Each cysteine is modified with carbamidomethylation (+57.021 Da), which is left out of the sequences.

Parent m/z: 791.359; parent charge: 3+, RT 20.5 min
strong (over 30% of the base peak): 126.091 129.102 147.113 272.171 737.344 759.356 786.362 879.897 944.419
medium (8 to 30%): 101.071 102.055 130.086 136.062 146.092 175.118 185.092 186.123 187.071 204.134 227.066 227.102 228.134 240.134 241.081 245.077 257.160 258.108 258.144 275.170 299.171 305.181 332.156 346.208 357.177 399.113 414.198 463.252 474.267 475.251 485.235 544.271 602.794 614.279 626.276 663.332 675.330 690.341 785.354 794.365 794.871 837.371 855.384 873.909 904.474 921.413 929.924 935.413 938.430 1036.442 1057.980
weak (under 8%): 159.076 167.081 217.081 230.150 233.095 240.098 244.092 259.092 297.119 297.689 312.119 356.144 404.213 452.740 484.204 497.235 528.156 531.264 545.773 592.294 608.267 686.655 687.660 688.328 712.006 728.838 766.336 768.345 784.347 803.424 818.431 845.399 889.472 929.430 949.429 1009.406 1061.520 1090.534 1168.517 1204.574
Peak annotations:
101.071: immonium Q
102.055: immonium E
129.102: y1-H2O+
130.086: y1-NH3+
147.113: y1+
240.098: int(EAG-H2O)
241.081: b2+
257.160: y2-H2O+
258.108: int(EAG)
258.144: y2-NH3+
275.170: y2+
312.119: b3+
346.208: y3+
357.177: int(TAPS)
452.740: y8++
475.251: y4+
497.235: b5+
545.773: y10++
602.794: y11++
608.267: b6-H2O+
626.276: b6+
675.330: y6+
687.660: y20+++
759.356: y14++
766.336: b8-H2O+
784.347: b8+
786.362: y15-NH3++
794.871: y15++
803.424: y7+
837.371: b9-H2O+
845.399: y16++
855.384: b9+
873.909: y17++
904.474: y8+
929.430: y18-H2O++
929.924: y18-NH3++
935.413: b10-NH3+
938.430: y18++
949.429: b19++
1090.534: y10+
1168.517: b12+
1204.574: y11+
Potential peptides:
1. [-17.0265]-QEAGKEGTAPSENGETKAEEAQK: highly likely
Modified residues: cyclisation to pyroglutamate on the N-terminus
Calculated mass: 2371.0775 Da
Taxon: Homo sapiens
Stretches of unproven order: Q1-E2, G4-K5, P10-E12, G14-E15, A18-E19

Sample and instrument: Biological source: Homo sapiens. The digesting enzyme was trypsin. Precursor fragmentation: HCD.